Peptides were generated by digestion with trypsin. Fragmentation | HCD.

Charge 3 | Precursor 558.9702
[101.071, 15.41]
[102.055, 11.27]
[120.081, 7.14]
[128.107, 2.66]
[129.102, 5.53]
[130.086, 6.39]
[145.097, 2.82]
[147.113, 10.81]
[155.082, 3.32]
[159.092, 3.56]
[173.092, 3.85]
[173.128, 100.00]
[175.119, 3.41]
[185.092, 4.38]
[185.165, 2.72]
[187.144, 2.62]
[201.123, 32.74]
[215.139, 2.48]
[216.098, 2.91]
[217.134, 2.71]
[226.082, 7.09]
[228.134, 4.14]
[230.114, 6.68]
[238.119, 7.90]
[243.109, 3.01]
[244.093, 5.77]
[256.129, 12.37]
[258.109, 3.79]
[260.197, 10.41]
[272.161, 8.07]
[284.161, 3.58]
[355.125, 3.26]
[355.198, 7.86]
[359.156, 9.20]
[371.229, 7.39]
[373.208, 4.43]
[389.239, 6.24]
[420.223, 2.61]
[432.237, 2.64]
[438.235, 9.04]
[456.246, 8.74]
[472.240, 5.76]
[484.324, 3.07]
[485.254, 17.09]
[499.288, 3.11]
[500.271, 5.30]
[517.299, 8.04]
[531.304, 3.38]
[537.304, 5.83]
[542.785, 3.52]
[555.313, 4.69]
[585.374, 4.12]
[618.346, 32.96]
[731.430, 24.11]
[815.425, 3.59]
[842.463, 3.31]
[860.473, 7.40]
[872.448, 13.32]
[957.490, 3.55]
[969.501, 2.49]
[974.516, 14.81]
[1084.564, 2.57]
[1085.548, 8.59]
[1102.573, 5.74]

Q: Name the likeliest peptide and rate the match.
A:
  SLATTVQNELTQELK (firm, 99%)

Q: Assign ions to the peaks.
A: 147.113 (y1); 260.197 (y2); 389.239 (y3); 517.299 (y4); 618.346 (y5); 731.430 (y6); 860.473 (y7); 974.516 (y8); 1102.573 (y9); 201.123 (b2); 272.161 (b3); 373.208 (b4); 815.425 (b8); 129.102 (y1-H2O); 130.086 (y1-NH3); 371.229 (y3-H2O); 499.288 (y4-H2O); 500.271 (y4-NH3); 842.463 (y7-H2O); 957.490 (y8-NH3); 1084.564 (y9-H2O); 1085.548 (y9-NH3); 542.785 (y9-H2O++); 355.198 (b4-H2O); 456.246 (b5-H2O); 555.313 (b6-H2O); 173.128 (a2); 145.097 (int(AT-CO)); 155.082 (int(AT-H2O)); 173.092 (int(AT)); 187.144 (int(LT-CO)); 215.139 (int(LT)); 216.098 (int(NE-CO)); 226.082 (int(NE-H2O)); 228.134 (int(VQ)); 230.114 (int(TQ)); 243.109 (int(QN)); 244.093 (int(NE)); 258.109 (int(QE)); 359.156 (int(TQE)); 472.240 (int(ELTQ)); 101.071 (immonium Q); 102.055 (immonium E)